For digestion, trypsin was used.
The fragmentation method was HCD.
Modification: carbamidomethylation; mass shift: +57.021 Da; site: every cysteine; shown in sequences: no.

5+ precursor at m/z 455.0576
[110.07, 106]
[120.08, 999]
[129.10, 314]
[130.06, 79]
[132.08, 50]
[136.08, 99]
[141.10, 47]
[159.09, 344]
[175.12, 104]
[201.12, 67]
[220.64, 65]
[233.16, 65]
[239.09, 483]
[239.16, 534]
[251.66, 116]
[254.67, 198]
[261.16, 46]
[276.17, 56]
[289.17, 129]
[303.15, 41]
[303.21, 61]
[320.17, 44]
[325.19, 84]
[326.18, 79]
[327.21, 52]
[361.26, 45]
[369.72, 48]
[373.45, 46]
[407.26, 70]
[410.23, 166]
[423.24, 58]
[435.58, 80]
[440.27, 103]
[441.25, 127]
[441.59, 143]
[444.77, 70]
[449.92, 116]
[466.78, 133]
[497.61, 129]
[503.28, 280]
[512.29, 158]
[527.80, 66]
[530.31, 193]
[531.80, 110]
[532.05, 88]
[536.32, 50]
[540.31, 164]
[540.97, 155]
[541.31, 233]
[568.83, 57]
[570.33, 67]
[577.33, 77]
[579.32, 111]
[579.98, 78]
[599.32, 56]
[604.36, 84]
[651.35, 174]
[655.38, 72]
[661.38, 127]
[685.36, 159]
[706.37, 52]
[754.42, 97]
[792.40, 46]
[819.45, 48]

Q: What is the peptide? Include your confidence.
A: FKFLDLWNKFLLEHHKR (99%)

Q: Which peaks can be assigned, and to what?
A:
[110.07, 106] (Imm-H)
[120.08, 999] (Imm-F)
[129.10, 314] (n/a)
[130.06, 79] (n/a)
[132.08, 50] (n/a)
[136.08, 99] (n/a)
[141.10, 47] (n/a)
[159.09, 344] (Imm-W)
[175.12, 104] (y1)
[201.12, 67] (n/a)
[220.64, 65] (y3^2+)
[233.16, 65] (internal FL-CO)
[239.09, 483] (n/a)
[239.16, 534] (n/a)
[251.66, 116] (n/a)
[254.67, 198] (n/a)
[261.16, 46] (internal FL)
[276.17, 56] (b2)
[289.17, 129] (y4^2+)
[303.15, 41] (n/a)
[303.21, 61] (y2)
[320.17, 44] (n/a)
[325.19, 84] (n/a)
[326.18, 79] (b5^2+)
[327.21, 52] (n/a)
[361.26, 45] (n/a)
[369.72, 48] (n/a)
[373.45, 46] (n/a)
[407.26, 70] (n/a)
[410.23, 166] (y6^2+)
[423.24, 58] (b3)
[435.58, 80] (n/a)
[440.27, 103] (y3)
[441.25, 127] (y10^3+)
[441.59, 143] (y10^3+ isotope)
[444.77, 70] (n/a)
[449.92, 116] (n/a)
[466.78, 133] (y7^2+)
[497.61, 129] (n/a)
[503.28, 280] (y11^3+)
[512.29, 158] (n/a)
[527.80, 66] (n/a)
[530.31, 193] (n/a)
[531.80, 110] (n/a)
[532.05, 88] (n/a)
[536.32, 50] (b4)
[540.31, 164] (y8^2+)
[540.97, 155] (y12^3+)
[541.31, 233] (y12^3+ isotope)
[568.83, 57] (n/a)
[570.33, 67] (n/a)
[577.33, 77] (y4)
[579.32, 111] (y13^3+)
[579.98, 78] (n/a)
[599.32, 56] (n/a)
[604.36, 84] (y9^2+)
[651.35, 174] (b5)
[655.38, 72] (n/a)
[661.38, 127] (y10^2+)
[685.36, 159] (n/a)
[706.37, 52] (y5)
[754.42, 97] (y11^2+)
[792.40, 46] (n/a)
[819.45, 48] (y6)
Another precursor seems to contribute: YRPLFDYFLK, 3+, precursor 454.58. Ions: b2 320.17, y3 407.26, b4 530.31, y4 570.33, y5 685.36, b6 792.40